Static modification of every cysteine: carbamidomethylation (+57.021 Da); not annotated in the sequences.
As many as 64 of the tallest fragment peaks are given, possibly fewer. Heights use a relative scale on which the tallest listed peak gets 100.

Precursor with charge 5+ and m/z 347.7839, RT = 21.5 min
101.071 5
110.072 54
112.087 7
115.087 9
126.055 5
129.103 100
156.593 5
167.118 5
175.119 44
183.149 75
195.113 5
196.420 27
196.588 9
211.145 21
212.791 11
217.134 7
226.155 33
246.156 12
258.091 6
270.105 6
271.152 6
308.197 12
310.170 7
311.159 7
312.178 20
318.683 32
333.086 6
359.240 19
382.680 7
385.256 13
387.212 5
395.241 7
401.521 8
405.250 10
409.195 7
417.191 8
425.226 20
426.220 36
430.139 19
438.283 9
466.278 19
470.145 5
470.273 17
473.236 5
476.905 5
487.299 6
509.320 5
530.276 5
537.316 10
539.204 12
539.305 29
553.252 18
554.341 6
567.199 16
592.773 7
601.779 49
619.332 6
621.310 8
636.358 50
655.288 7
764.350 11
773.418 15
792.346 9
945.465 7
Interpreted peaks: immonium H 110.07 | immonium R-NH3 112.09 | y2++ 156.59 | a2 167.12 | y1 175.12 | internal-PL-CO 183.15 | b2 195.11 | internal-PL 211.15 | y5+++ 212.79 | internal-PK 226.16 | internal-PC 258.09 | b3 308.20 | y5-NH3++ 310.17 | y2 312.18 | y5++ 318.68 | internal-CGD 333.09 | y6++ 387.21 | y10+++ 401.52 | b4 405.25 | y3-NH3 409.20 | y3 426.22 | internal-PCGD 430.14 | internal-CGDH 470.15 | y8++ 473.24 | y4 539.31 | y9++ 553.25 | internal-PCGDH 567.20 | y10-H2O++ 592.77 | y10++ 601.78 | y5-NH3 619.33 | y5 636.36 | internal-PKPCGD 655.29 | y6 773.42 | y8 945.47
Peptide call: PPLPKPCGDHPLNHR (confidence 0.99)
Modified residues: only the fixed ones; Monoisotopic mass: 1733.8784 Da; Error: +2.7 ppm; Cleavages seen: 12 of 14; Protein match: LIM domain-containing protein 1 (LIMD1, Q9UGP4); Neutral mass: 1733.883 Da; Residues the ladder does not order: G8-D9

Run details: The biological material was derived from Homo sapiens. Recorded for this sample: strain: HEK293; material: cells; fraction: 04. How were the ions fragmented? By HCD.